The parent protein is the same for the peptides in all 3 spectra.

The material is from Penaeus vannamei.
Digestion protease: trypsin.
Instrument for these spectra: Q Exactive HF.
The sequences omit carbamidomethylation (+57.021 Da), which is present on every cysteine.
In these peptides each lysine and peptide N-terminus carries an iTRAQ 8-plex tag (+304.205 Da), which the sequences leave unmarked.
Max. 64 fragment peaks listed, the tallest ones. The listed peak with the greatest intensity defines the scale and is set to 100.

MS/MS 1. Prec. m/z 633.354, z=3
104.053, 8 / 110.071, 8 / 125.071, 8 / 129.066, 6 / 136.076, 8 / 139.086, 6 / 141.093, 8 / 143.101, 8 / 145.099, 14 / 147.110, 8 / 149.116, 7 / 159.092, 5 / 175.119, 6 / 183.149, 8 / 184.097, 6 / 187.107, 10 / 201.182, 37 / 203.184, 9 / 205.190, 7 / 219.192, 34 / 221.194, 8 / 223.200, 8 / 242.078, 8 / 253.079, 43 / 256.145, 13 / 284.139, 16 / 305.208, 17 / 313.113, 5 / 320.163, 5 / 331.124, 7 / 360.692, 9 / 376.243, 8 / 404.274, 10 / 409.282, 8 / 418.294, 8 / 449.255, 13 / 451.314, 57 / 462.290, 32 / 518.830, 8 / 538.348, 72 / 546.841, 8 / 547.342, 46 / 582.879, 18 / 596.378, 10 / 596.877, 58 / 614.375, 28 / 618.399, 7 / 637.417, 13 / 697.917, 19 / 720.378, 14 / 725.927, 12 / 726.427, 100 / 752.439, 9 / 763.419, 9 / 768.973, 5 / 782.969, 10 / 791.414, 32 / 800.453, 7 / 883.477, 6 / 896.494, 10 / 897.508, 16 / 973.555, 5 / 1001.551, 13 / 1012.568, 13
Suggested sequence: TQEGAPLPWYK
ID confidence: high
Peak identities:
mz,ion
136.076,Imm-Y
159.092,Imm-W
305.208,whole tag
449.255,y4^2
451.314,y1
614.375,y2
720.378,b4
763.419,a5
791.414,b5
800.453,y3
897.508,y4
973.555,a7
1001.551,b7

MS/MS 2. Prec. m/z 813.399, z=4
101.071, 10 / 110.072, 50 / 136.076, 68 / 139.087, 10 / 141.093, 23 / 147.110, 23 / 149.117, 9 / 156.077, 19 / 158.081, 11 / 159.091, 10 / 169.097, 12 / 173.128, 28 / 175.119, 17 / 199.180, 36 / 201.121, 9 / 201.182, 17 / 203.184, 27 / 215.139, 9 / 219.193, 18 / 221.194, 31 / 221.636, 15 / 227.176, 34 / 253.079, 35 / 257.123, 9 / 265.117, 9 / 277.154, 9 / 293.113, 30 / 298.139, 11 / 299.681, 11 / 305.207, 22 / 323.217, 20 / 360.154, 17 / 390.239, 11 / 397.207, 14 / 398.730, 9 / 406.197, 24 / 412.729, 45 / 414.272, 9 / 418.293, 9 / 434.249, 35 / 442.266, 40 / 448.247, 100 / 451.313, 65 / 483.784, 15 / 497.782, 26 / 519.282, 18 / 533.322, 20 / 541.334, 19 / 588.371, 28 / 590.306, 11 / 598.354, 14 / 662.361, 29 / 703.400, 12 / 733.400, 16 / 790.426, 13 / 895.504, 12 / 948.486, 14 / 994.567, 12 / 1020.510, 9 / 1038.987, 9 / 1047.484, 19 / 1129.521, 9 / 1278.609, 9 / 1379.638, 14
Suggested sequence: HVGPEAVYPFDFAHTEETESIMQVGR
ID confidence: very high
Peak identities:
mz,ion
101.071,Imm-Q
110.072,Imm-H
136.076,Imm-Y
175.119,y1
221.636,b1^2
298.139,int. PEA
299.681,b3^2
360.154,int. PFD
397.207,int. PEAV
412.729,b5^2
414.272,a1
442.266,b1
448.247,b6^2
497.782,b7^2
541.334,b2
590.306,y5
598.354,b3
703.400,y6
790.426,y7
895.504,b6
994.567,b7
1020.510,y9
1038.987,y18-NH3^2
1047.484,y18^2
1278.609,y11
1379.638,y12

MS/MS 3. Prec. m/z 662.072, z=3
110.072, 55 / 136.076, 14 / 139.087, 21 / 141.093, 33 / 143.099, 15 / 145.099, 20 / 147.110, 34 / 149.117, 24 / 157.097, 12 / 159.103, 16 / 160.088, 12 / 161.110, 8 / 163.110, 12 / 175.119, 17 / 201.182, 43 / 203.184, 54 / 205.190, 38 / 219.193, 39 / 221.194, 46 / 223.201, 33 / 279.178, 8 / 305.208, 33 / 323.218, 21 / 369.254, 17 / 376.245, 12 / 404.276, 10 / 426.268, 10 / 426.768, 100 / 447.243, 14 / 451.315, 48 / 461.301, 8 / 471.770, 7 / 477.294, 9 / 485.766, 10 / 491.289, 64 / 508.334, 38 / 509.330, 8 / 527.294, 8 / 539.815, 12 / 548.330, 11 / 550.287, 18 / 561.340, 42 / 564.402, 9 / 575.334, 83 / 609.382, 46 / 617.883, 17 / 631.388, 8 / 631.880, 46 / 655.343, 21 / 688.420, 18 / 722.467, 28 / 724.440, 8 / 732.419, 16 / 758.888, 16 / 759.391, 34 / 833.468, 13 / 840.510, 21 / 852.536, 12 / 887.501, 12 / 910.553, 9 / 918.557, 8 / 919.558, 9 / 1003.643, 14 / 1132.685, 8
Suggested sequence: KDEPAILTGK
ID confidence: high
Peak identities:
mz,ion
305.208,whole tag
369.254,b1^2
426.768,b2^2
451.315,y1
491.289,b3^2
508.334,y2
539.815,b4^2
575.334,b5^2
609.382,y3
631.880,b6^2
688.420,b7^2
722.467,y4
852.536,b2
1003.643,y7
1132.685,y8

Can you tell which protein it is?
Sulfatase N-terminal domain-containing protein (C7M84_000179, A0A423TX87).

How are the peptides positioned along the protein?
HVGPEAVYPFDFAHTEETESIMQVGR (135-160), KDEPAILTGK (348-357), TQEGAPLPWYK (468-478).

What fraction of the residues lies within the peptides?
47 of 559 amino acid residues (8%).